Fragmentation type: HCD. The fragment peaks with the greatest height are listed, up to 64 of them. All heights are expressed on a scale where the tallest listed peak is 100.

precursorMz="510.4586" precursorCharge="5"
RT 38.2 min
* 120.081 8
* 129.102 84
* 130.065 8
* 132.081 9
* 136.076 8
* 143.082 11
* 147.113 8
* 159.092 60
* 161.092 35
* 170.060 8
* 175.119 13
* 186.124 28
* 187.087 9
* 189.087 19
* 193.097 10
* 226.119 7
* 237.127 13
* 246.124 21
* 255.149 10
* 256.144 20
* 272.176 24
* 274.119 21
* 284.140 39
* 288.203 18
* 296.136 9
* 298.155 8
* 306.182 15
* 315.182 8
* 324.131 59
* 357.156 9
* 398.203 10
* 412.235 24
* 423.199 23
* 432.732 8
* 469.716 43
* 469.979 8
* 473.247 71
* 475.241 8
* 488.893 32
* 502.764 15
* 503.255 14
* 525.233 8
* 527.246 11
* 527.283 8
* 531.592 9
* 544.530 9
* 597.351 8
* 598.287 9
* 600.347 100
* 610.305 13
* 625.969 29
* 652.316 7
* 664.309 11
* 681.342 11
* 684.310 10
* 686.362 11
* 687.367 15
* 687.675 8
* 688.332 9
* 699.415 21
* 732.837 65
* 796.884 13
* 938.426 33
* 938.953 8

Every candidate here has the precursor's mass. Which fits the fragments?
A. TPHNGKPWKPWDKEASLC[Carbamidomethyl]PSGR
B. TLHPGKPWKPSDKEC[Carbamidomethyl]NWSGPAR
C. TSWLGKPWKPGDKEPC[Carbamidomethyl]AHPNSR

(C)
Matches (b and y ions) = 2 for A, 2 for B and 16 for C.

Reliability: 99%
Fragment ions:
y1+ 175.119
y4+ 473.247
y4++ 237.127
y5+ 610.305
y6+ 681.342
y8+ 938.426
y8++ 469.716
y10++ 598.287
y12++ 684.310
y13++ 732.837
y13+++ 488.893
y14++ 796.884
y14+++ 531.592
y16+++ 625.969
y18+++ 687.675
b2+ 189.087
y9-H2O++ 525.233
b3-H2O+ 357.156
a2+ 161.092
int(GK) 186.124
int(SW-CO) 246.124
int(PW-CO) 256.144
int(SW) 274.119
int(PW) 284.140
int(WK) 315.182
int(KPGD) 398.203
int(KPW) 412.235
int(PGDKE) 527.246
imm W 159.092